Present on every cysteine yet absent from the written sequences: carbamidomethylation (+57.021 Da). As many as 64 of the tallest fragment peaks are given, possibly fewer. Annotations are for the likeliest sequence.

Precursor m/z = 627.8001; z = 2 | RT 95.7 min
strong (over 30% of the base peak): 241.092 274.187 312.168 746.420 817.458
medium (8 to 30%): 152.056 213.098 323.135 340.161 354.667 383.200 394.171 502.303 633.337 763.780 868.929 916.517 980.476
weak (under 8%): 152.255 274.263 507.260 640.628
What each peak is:
817.46 y7
274.19 y2
746.42 y6
241.09 b3-H3PO4
633.34 y5
340.16 b4-H3PO4
Rank 1: GS[Phospho]NVALMLDVR
Reliability: 99%
Other possibilities: none
PTMs: phosphorylation on S2; Formula: C49H88N15O19PS; Calculated monoisotopic mass: 1253.5839 Da; Precursor error: +1.4 ppm; Intensity explained: 62%; Protein: Tyrosine-protein phosphatase non-receptor type 7 (PTPN7, P35236); Position in protein: 43-53; Taxon: Homo sapiens; Precursor neutral mass: 1253.586 Da; Order not fixed by the main ion series: G1-V4, M7-D9, V10-R11

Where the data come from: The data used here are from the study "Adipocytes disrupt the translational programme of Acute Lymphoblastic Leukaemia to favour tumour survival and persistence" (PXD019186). The sample comes from Homo sapiens. Recorded for this sample: strain: Nalm-6; material: leukaemia cells isolated from co-culture; health: acute lymphoblastic leukaemia; medium: RPMI 1640 with 10% FBS; extract: phosphopeptides (TiO2 enrichment). Proteins were digested with trypsin. Which instrument and fragmentation? Q Exactive and HCD.